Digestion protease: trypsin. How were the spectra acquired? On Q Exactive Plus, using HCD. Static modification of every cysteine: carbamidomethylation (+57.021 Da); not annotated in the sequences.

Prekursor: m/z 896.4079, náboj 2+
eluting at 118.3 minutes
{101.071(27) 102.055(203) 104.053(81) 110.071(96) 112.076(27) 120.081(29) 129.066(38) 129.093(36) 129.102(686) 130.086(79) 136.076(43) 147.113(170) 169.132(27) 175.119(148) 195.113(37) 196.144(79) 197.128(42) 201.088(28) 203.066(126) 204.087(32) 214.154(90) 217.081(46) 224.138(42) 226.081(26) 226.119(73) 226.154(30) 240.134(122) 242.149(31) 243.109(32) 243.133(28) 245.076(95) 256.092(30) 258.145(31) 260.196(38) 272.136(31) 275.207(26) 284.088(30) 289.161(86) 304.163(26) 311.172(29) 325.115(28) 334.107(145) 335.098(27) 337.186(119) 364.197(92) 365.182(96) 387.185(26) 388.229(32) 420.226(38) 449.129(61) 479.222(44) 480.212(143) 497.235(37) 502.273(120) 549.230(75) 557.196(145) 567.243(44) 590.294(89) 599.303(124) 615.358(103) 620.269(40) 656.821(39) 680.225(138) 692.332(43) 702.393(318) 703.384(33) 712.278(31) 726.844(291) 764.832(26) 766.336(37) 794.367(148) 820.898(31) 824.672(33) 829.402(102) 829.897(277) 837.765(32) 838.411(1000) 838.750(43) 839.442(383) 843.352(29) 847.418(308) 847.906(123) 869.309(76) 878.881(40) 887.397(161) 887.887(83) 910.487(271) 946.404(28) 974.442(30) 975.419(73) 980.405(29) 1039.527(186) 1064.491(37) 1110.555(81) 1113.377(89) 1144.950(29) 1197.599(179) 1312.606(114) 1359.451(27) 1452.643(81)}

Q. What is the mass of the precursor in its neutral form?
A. The value is 1790.801 Da, the product of (m/z − 1.00728) and 2.

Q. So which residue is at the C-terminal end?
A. That is arginine (R).

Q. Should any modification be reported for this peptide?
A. Yes. Mods: phosphorylation on S3.

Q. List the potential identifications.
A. QLS(ph)ADSAEAHSLNVNR (secure, 99%)

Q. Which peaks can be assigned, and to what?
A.
m/z 839.442: y7
m/z 702.393: y6
m/z 847.418: precursor-H3PO4++
m/z 726.844: y14-H3PO4++
m/z 910.487: y8
m/z 102.055: E immonium
m/z 1039.527: y9
m/z 1197.599: y11
m/z 887.397: precursor-H2O++
m/z 175.119: y1
m/z 599.303: y11++
m/z 502.273: y4
m/z 1312.606: y12
m/z 615.358: y5
m/z 110.071: H immonium
m/z 214.154: a2
m/z 590.294: y11-H2O++
m/z 289.161: y2
m/z 887.887: precursor-NH3++
m/z 1110.555: y10
m/z 692.332: y13++
m/z 224.138: b2-H2O
m/z 656.821: y12++
m/z 497.235: b5-H3PO4
m/z 388.229: y3
m/z 272.136: y2-NH3
m/z 242.149: b2
m/z 311.172: b3-H3PO4
m/z 101.071: a1

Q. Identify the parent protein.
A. Serine/threonine-protein kinase SIK3 (SIK3, Q9Y2K2), residues 864 to 879.

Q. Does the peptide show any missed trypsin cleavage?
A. Missed sites: 0.

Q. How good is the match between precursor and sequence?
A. m/z calculated: 896.4047. Resulting error: +3.6 ppm.

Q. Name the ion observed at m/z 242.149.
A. The peak at m/z 242.149 is b2: the first 2 residues (QL), charge 1+.